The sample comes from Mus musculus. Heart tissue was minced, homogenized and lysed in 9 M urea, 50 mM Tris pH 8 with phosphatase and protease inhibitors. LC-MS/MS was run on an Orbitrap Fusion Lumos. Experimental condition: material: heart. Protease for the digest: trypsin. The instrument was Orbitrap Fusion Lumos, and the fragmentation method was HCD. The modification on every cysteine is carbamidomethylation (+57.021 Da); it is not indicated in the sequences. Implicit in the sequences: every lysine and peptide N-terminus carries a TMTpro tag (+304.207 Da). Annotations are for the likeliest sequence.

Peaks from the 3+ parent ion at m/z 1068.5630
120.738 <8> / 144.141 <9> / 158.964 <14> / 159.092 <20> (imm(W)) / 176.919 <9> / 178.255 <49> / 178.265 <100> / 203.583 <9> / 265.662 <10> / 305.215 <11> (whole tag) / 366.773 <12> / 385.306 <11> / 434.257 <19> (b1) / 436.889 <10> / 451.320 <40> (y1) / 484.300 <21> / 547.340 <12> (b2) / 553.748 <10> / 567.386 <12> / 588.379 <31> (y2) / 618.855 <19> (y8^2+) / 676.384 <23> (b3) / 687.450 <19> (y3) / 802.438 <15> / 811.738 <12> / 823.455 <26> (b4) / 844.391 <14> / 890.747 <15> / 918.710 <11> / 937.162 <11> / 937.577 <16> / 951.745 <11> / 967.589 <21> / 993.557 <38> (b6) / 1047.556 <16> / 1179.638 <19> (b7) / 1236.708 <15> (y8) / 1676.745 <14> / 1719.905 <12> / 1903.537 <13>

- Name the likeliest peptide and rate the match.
  ELEFLGWYTTGGPPDPSDIHVHK 0.99

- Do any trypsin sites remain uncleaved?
  No.